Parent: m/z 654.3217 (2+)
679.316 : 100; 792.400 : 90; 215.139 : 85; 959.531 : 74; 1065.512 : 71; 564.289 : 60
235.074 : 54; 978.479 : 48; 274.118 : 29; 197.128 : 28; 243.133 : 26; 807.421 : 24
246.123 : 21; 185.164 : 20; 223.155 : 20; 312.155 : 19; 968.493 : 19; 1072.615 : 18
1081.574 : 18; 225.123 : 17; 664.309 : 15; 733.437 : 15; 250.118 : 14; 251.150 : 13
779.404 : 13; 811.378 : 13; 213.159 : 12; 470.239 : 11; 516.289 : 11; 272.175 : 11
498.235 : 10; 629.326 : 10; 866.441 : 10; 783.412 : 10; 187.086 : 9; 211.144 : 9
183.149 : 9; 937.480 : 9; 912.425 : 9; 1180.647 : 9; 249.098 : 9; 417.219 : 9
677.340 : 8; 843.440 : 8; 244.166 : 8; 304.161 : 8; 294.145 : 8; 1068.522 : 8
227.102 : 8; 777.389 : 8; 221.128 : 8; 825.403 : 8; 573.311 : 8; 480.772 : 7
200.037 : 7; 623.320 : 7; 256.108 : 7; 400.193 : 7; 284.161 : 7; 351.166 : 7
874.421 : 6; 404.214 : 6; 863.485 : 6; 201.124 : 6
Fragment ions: 417.219 y3 | 564.289 y4 | 679.316 y5 | 792.400 y6 | 978.479 y7 | 1065.512 y8 | 243.133 b2 | 629.326 b5 | 400.193 y3-NH3 | 225.123 b2-H2O | 312.155 b3-H2O | 498.235 b4-H2O | 215.139 a2 | 201.124 internal-LS | 246.123 internal-SW-CO | 256.108 internal-SW-H2O | 274.118 internal-SW
Candidate: ELSWIDFNQR, 99%
Formula: C59H86N16O18
Calculated monoisotopic mass: 1306.6306 Da
Explained intensity: 49%
Bonds covered: 6 of 9
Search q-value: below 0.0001
From protein: Polyphosphate kinase 2 (ppk2, O68984)
Precursor neutral mass: 1306.629 Da

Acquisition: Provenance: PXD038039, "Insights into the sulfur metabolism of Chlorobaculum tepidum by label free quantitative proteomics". The origin of the sample is Chlorobaculum tepidum TLS. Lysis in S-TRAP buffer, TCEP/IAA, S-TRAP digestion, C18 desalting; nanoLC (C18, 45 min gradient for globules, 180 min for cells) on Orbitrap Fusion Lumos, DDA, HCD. Sample conditions: material: whole cell lysate; time: 20 hours post incubation. enzyme=trypsin. Fragmentation: HCD.